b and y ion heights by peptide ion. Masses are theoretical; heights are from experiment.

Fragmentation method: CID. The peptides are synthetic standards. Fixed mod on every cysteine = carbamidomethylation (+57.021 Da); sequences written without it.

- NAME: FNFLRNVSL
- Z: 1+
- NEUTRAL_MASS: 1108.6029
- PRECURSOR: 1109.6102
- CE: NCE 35
n;mass;Int.;annotation
1;409.187;258;b3
2;432.245;55;y4
3;522.271;44;b4
4;588.346;115;y5
5;678.372;999;b5
6;701.430;115;y6
7;792.415;398;b6
8;848.499;201;y7
9;891.484;403;b7
10;962.542;27;y8
11;978.516;625;b8

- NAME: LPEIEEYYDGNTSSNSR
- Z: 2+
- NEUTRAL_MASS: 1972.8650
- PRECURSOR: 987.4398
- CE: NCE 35
n;mass;Int.;annotation
1;340.187;205;b3
2;376.194;51;y3
3;453.271;86;b4
4;463.226;114;y4
5;469.202;121;y9²⁺
6;550.258;242;y5
7;582.313;154;b5
8;632.265;13;y11²⁺
9;651.306;270;y6
10;711.356;214;b6
11;761.308;140;y13²⁺
12;765.349;122;y7
13;817.850;8;y14²⁺
14;822.370;999;y8
15;874.419;257;b7
16;882.371;24;y15²⁺
17;930.898;360;y16²⁺
18;937.397;750;y9
19;1037.483;184;b8
20;1100.460;988;y10
21;1152.510;489;b9
22;1209.531;29;b10
23;1263.524;634;y11
24;1323.574;51;b11
25;1392.566;445;y12
26;1424.622;56;b12
27;1511.654;29;b13
28;1521.609;367;y13
29;1598.686;8;b14
30;1634.693;139;y14
31;1712.729;19;b15
32;1763.735;54;y15
33;1799.761;12;b16

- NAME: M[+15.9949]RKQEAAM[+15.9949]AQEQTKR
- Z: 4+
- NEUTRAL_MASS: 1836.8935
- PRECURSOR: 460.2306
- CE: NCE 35
n;mass;Int.;annotation
1;152.111;5;y2²⁺
2;152.576;5;b2²⁺
3;175.119;186;y1
4;202.634;37;y3²⁺
5;216.623;16;b3²⁺
6;263.812;35;y6³⁺
7;266.664;138;y4²⁺
8;277.810;27;b7³⁺
9;280.652;206;b4²⁺
10;303.214;100;y2
11;304.144;232;b2
12;326.821;468;b8³⁺
13;331.185;165;y5²⁺
14;336.503;155;y8³⁺
15;345.174;269;b5²⁺
16;350.500;97;b9³⁺
17;360.182;71;y9³⁺
18;380.692;423;b6²⁺
19;393.187;153;b10³⁺
20;395.214;137;y6²⁺
21;404.262;533;y3
22;416.211;485;b7²⁺
23;430.733;653;y7²⁺
24;432.239;432;b3
25;436.201;408;b11³⁺
26;469.561;113;y12³⁺
27;478.887;37;b12³⁺
28;489.728;999;b8²⁺
29;504.251;466;y8²⁺
30;512.570;203;b13³⁺
31;525.247;718;b9²⁺
32;532.320;596;y4
33;539.769;921;y9²⁺
34;555.268;62;b14³⁺
35;560.297;97;b4
36;564.293;85;y14³⁺
37;575.288;703;y10²⁺
38;589.276;460;b10²⁺
39;639.809;272;y11²⁺
40;653.798;318;b11²⁺
41;661.363;750;y5
42;689.340;49;b5
43;717.827;68;b12²⁺
44;760.377;58;b6
45;768.351;45;b13²⁺
46;789.421;61;y6
47;831.414;28;b7
48;832.398;33;b14²⁺
49;860.458;63;y7
50;978.450;11;b8

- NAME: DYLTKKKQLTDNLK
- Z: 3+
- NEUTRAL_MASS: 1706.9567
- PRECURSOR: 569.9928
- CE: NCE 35
n;mass;Int.;annotation
1;245.137;2;y4²⁺
2;260.197;16;y2
3;279.098;155;b2
4;295.661;2;y5²⁺
5;311.166;5;b5²⁺
6;374.240;129;y3
7;375.213;28;b6²⁺
8;392.182;38;b3
9;416.232;9;y7²⁺
10;439.261;76;b7²⁺
11;480.280;71;y8²⁺
12;489.267;40;y4
13;493.229;52;b4
14;503.290;71;b8²⁺
15;544.327;87;y9²⁺
16;559.832;49;b9²⁺
17;590.314;113;y5
18;608.375;191;y10²⁺
19;610.356;52;b10²⁺
20;621.324;6;b5
21;658.898;512;y11²⁺
22;667.869;227;b11²⁺
23;703.398;142;y6
24;715.440;999;y12²⁺
25;724.891;111;b12²⁺
26;749.419;39;b6
27;781.433;324;b13²⁺
28;796.972;20;y13²⁺
29;831.457;71;y7
30;877.514;27;b7
31;959.552;42;y8
32;1005.573;2;b8
33;1087.647;23;y9
34;1118.657;3;b9
35;1215.742;1;y10
36;1219.704;1;b10
37;1334.731;1;b11

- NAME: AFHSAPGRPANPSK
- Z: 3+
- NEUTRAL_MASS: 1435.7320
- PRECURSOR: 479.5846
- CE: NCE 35
n;mass;Int.;annotation
1;147.113;19;y1
2;166.102;1;y3²⁺
3;219.113;33;b2
4;222.106;1;b4²⁺
5;223.124;1;y4²⁺
6;234.145;5;y2
7;306.150;1;b6²⁺
8;307.169;7;y6²⁺
9;331.198;39;y3
10;334.661;1;b7²⁺
11;356.172;204;b3
12;385.219;1;y7²⁺
13;412.712;58;b8²⁺
14;413.730;9;y8²⁺
15;443.204;57;b4
16;445.241;22;y4
17;462.257;214;y9²⁺
18;497.775;197;y10²⁺
19;514.241;56;b5
20;516.278;2;y5
21;541.291;999;y11²⁺
22;553.778;152;b11²⁺
23;602.305;36;b12²⁺
24;609.821;571;y12²⁺
25;611.294;104;b6
26;613.330;69;y6
27;645.821;139;b13²⁺
28;668.315;2;b7
29;683.355;7;y13²⁺
30;769.432;1;y7
31;824.416;4;b8
32;826.453;2;y8
33;923.506;19;y9
34;992.506;1;b10
35;994.543;8;y10
36;1081.575;2;y11
37;1106.549;3;b11

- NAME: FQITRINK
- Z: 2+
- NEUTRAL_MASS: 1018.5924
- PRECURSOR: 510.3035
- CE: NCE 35
n;mass;Int.;annotation
1;147.113;10;y1
2;261.156;53;y2
3;276.134;512;b2
4;316.198;2;y5²⁺
5;323.687;3;b5²⁺
6;372.740;32;y6²⁺
7;374.240;43;y3
8;380.229;1;b6²⁺
9;389.218;68;b3
10;436.769;116;y7²⁺
11;437.251;57;b7²⁺
12;490.266;17;b4
13;530.341;53;y4
14;631.389;386;y5
15;646.367;69;b5
16;744.473;999;y6
17;759.451;126;b6
18;872.531;18;y7
19;873.494;193;b7

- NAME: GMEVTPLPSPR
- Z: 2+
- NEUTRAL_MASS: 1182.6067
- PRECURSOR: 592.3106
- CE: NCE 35
n;mass;Int.;annotation
1;175.119;1;y1
2;189.069;30;b2
3;272.172;21;y2
4;285.174;1;y5²⁺
5;318.112;88;b3
6;333.700;15;y6²⁺
7;359.204;13;y3
8;384.224;12;y7²⁺
9;417.180;109;b4
10;433.758;3;y8²⁺
11;456.257;243;y4
12;498.280;74;y9²⁺
13;518.228;478;b5
14;563.800;2;y10²⁺
15;569.341;17;y5
16;615.281;10;b6
17;666.393;999;y6
18;728.365;172;b7
19;767.441;418;y7
20;825.417;13;b8
21;866.509;117;y8
22;912.450;26;b9
23;995.552;30;y9
24;1009.502;2;b10

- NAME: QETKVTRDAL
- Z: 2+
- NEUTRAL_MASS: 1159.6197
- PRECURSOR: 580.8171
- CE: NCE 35
n;mass;Int.;annotation
1;203.139;40;y2
2;258.108;291;b2
3;288.161;2;y5²⁺
4;318.166;5;y3
5;359.156;73;b3
6;401.743;100;y7²⁺
7;422.238;127;b7²⁺
8;452.267;936;y8²⁺
9;474.267;173;y4
10;479.751;338;b8²⁺
11;487.251;50;b4
12;515.270;370;b9²⁺
13;516.788;141;y9²⁺
14;575.315;679;y5
15;586.320;6;b5
16;674.383;999;y6
17;687.367;23;b6
18;802.478;282;y7
19;843.468;30;b7
20;903.526;779;y8
21;958.495;29;b8
22;1029.532;15;b9
23;1032.568;5;y9

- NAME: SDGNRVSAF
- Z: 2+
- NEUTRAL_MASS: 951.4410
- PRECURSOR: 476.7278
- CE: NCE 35
n;mass;Int.;annotation
1;166.086;519;y1
2;203.066;129;b2
3;237.123;362;y2
4;260.088;19;b3
5;265.620;2;b5²⁺
6;290.166;1;y5²⁺
7;315.154;3;b6²⁺
8;324.155;152;y3
9;347.188;1;y6²⁺
10;358.670;19;b7²⁺
11;374.131;28;b4
12;394.188;202;b8²⁺
13;423.224;164;y4
14;433.212;25;y8²⁺
15;530.232;226;b5
16;579.325;63;y5
17;629.300;511;b6
18;693.368;40;y6
19;716.332;444;b7
20;750.389;369;y7
21;787.369;999;b8
22;865.416;8;y8

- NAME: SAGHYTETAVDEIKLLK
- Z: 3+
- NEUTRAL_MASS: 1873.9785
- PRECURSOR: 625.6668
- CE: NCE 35
n;mass;Int.;annotation
1;177.082;3;b4²⁺
2;187.144;8;y3²⁺
3;216.098;3;b3
4;251.192;3;y4²⁺
5;260.197;40;y2
6;307.734;36;y5²⁺
7;309.138;1;b6²⁺
8;353.157;64;b4
9;372.255;32;y6²⁺
10;373.281;92;y3
11;373.659;92;b7²⁺
12;424.183;62;b8²⁺
13;429.768;175;y7²⁺
14;459.701;112;b9²⁺
15;479.303;244;y8²⁺
16;501.376;134;y4
17;509.235;43;b10²⁺
18;514.821;71;y9²⁺
19;516.220;124;b5
20;565.345;108;y10²⁺
21;614.460;305;y5
22;617.268;76;b6
23;629.866;13;y11²⁺
24;631.270;37;b12²⁺
25;680.390;221;y12²⁺
26;687.812;24;b13²⁺
27;743.503;235;y6
28;746.310;130;b7
29;751.860;59;b14²⁺
30;761.922;522;y13²⁺
31;808.402;284;b15²⁺
32;830.451;135;y14²⁺
33;847.358;119;b8
34;858.529;999;y7
35;858.962;999;y15²⁺
36;864.944;349;b16²⁺
37;894.481;13;y16²⁺
38;918.395;402;b9
39;957.598;249;y8
40;1017.464;124;b10
41;1028.635;62;y9
42;1129.683;24;y10
43;1132.491;49;b11
44;1258.725;5;y11
45;1261.533;45;b12
46;1359.773;3;y12
47;1374.617;95;b13
48;1502.712;4;b14
49;1522.836;4;y13